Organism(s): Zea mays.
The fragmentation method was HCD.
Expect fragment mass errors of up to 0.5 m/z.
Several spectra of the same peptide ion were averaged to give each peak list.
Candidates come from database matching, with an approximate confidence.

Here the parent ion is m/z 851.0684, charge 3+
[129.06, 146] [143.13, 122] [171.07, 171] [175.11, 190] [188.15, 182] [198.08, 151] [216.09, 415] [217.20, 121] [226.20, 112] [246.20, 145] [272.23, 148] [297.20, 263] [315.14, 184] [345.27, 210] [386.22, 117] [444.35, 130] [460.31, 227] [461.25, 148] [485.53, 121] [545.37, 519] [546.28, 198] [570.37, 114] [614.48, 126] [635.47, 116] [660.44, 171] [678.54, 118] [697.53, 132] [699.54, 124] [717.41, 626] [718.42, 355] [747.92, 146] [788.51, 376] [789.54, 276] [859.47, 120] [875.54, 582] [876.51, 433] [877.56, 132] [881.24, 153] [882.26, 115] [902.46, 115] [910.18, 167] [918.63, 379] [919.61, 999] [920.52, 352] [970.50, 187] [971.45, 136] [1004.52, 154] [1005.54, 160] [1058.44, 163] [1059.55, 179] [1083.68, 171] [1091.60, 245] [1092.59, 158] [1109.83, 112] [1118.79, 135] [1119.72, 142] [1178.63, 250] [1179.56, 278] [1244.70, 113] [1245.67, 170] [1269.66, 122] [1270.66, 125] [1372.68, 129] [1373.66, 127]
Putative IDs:
* NTVASIFHTSDAQ[+0.9840]SSESAGDTVVAR - 0.99
Modified residues: deamidation on Q13
Elemental formula: C105H167N31O43
Matched intensity: 47%
Cleavages seen: 18 of 24
Peak labels:
| m/z | ion |
|---|---|
| 175.11 | y(1) |
| 246.20 | y(2) |
| 345.27 | y(3) |
| 444.35 | y(4) |
| 545.37 | y(5) |
| 660.44 | y(6) |
| 717.41 | y(7) |
| 788.51 | y(8) |
| 875.54 | y(9) |
| 1004.52 | y(10) |
| 1091.60 | y(11) |
| 1178.63 | y(12) |
| 910.18 | y(18)^2 |
| 1083.68 | y(21)^2 |
| 216.09 | b(2) |
| 315.14 | b(3) |
| 386.22 | b(4) |
| 1058.44 | b(10) |
| 1244.70 | b(12) |
| 198.08 | b(2)-H2O |
| 297.20 | b(3)-H2O |
| 678.54 | b(13)-H2O^2 |
| 188.15 | a(2) |
| 546.28 | y(5) M+1 |
| 718.42 | y(7) M+1 |
| 1092.59 | y(11) M+1 |